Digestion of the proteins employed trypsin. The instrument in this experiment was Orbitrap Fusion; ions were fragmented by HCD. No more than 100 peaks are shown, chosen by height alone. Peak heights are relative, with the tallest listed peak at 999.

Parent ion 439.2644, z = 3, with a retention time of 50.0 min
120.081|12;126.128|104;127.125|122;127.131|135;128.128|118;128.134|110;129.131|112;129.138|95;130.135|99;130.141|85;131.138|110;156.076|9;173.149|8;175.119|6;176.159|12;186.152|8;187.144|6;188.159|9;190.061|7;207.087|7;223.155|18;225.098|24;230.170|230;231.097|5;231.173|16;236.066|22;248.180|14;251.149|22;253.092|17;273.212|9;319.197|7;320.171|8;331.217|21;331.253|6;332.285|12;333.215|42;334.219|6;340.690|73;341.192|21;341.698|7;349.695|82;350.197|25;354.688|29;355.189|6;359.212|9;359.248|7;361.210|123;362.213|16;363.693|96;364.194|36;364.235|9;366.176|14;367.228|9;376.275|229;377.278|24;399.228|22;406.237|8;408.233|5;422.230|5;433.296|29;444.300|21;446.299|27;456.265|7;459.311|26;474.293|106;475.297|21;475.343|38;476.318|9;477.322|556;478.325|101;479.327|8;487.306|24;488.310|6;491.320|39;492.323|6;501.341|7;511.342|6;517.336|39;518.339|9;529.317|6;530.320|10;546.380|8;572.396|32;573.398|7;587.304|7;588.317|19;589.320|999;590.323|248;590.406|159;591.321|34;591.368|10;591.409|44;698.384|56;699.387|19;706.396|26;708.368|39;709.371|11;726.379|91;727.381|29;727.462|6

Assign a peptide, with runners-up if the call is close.
(tmt)-MLDHLTK(tmt) - 99%

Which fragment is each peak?
376.275 [y1]; 477.322 [y2]; 590.406 [y3]; 727.462 [y4]; 364.235 [y4^2]; 319.197 [y6^3]; 361.210 [b1]; 474.293 [b2]; 589.320 [b3]; 726.379 [b4]; 363.693 [b4^2]; 359.248 [y1-17]; 459.311 [y2-18]; 572.396 [y3-18]; 708.368 [b4-18]; 354.688 [b4-18^2]; 333.215 [a1]; 446.299 [a2]; 698.384 [a4]; 223.155 [internal-HL-28]; 225.098 [internal-DH-28]; 251.149 [internal-HL]; 253.092 [internal-DH]; 366.176 [internal-LDH]; 230.170 [whole tag]; 126.128 [reporter ion]; 127.125 [reporter ion]; 127.131 [reporter ion]; 128.128 [reporter ion]; 128.134 [reporter ion]; 129.131 [reporter ion]; 129.138 [reporter ion]; 130.135 [reporter ion]; 130.141 [reporter ion]; 131.138 [reporter ion]; 231.173 [whole tag+i]; 334.219 [a1+i]; 355.189 [b4-18^2+i]; 362.213 [b1+i]; 364.194 [b4^2+i]; 377.278 [y1+i]; 475.297 [b2+i]; 478.325 [y2+i]; 479.327 [y2+2i]; 573.398 [y3-18+i]; 590.323 [b3+i]; 591.321 [b3+2i]; 591.409 [y3+i]; 699.387 [a4+i]; 709.371 [b4-18+i]; 727.381 [b4+i]